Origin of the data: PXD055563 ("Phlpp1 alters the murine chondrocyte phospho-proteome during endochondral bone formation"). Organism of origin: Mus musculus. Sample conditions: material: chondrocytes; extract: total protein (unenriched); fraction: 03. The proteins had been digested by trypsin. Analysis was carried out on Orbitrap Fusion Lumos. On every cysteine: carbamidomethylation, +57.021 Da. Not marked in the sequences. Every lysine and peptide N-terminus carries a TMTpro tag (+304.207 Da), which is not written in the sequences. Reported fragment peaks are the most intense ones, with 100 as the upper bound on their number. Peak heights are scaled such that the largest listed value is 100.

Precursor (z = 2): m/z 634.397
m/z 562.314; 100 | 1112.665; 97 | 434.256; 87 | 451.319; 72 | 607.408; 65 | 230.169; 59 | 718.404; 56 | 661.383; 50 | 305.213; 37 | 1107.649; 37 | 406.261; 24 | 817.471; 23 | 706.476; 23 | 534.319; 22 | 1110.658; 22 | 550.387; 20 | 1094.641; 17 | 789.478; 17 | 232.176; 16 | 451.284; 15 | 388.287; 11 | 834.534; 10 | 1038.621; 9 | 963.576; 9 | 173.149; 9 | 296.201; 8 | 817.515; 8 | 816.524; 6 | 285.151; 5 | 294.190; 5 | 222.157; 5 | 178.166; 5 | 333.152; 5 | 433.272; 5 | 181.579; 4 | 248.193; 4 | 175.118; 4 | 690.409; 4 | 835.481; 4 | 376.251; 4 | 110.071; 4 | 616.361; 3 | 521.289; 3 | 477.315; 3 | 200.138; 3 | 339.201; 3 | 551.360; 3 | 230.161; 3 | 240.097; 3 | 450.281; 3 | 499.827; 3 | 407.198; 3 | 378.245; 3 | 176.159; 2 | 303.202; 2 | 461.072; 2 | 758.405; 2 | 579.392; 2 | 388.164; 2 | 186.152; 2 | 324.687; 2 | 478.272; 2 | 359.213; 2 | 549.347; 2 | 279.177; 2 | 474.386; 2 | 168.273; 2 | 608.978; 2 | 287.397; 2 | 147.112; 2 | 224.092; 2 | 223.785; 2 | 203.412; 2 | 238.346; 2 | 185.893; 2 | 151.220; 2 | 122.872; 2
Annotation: -
Peptide matches: unidentified